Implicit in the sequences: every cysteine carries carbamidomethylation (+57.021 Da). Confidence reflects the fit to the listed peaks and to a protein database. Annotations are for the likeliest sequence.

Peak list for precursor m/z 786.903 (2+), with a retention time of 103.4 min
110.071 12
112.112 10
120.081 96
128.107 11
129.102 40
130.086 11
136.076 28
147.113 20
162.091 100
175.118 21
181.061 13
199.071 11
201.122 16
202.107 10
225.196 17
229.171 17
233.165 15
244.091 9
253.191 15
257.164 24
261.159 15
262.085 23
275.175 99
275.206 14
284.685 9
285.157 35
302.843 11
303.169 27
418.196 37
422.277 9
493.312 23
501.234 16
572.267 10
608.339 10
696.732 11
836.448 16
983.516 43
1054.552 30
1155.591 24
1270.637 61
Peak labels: 147.113 y(1)+ +K | 275.206 y(2)+ +K | 422.277 y(3)+ +F | 493.312 y(4)+ +A | 608.339 y(5)+ +D | 836.448 y(7)+ +DL | 983.516 y(8)+ +F | 1054.552 y(9)+ +A | 1155.591 y(10)+ +T | 1270.637 y(11)+ +D | 303.169 b(2)+ +[Acetyl]-FL | 418.196 b(3)+ +D | 129.102 y(1)-H2O+ | 130.086 y(1)-NH3+ | 285.157 b(2)-H2O+ | 501.234 b(4)-H2O+ | 572.267 b(5)-H2O+ | 162.091 a(1)+ | 275.175 a(2)+ | 120.081 imm. F
Sequence: [Acetyl]-FLDTAFDLDAFKK (confidence 0.85)
Formula: C75H109N15O22
Theoretical neutral mass: 1571.7872 Da
Intensity explained: 71%
Backbone bonds with an ion: 10 of 12
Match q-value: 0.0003
Taxon: Mus musculus
Residues the ladder does not order: F1-L2, D7-L8

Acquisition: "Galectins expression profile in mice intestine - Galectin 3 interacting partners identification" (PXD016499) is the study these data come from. The biological source of the sample is Mus musculus. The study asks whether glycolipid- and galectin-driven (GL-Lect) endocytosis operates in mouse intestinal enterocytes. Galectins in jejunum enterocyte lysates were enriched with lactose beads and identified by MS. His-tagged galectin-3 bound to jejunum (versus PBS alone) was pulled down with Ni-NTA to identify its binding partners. The enzyme used for digestion was trypsin. Note that fragmentation was by HCD.